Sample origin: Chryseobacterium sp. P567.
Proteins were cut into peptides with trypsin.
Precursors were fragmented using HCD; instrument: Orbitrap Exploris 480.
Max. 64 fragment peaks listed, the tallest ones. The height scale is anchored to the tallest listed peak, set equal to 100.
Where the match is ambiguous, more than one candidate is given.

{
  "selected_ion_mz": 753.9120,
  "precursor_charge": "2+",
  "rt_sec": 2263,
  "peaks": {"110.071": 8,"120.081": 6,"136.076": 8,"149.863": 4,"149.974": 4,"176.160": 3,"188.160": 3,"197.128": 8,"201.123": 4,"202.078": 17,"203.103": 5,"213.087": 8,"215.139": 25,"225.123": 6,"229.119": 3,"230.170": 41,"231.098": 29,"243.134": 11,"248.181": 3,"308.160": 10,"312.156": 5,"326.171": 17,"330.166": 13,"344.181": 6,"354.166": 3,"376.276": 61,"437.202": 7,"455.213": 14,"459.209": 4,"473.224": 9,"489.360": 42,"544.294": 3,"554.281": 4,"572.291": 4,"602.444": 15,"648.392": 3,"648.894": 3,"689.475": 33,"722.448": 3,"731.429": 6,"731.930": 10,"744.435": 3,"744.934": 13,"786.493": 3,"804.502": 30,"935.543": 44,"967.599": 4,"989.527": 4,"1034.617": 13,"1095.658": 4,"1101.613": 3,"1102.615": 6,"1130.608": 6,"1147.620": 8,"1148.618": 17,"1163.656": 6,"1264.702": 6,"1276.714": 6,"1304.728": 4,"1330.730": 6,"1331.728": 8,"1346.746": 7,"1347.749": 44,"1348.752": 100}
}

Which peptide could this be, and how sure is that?
#1 EITEVMDSLIK[+229.1629] - 90%

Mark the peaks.
y1 +K[+229.1629] 376.276, y2 +I 489.360, y3 +L 602.444, y4 +S 689.475, y5 +D 804.502, y6 +M 935.543, y7 +V 1034.617, y8 +E 1163.656, y9 +T 1264.702, b2 +EI 243.134, b3 +T 344.181, b4 +E 473.224, b5 +V 572.291, y5-H2O 786.493, b2-H2O 225.123, b3-H2O 326.171, b4-H2O 455.213, b5-H2O 554.281, a2 215.139, a5 544.294, internal-SL 201.123, internal-TE-CO 203.103, internal-TE-H2O 213.087, internal-EV 229.119, internal-TE 231.098, internal-TEV-H2O 312.156, internal-TEV 330.166, cleaved tag 230.170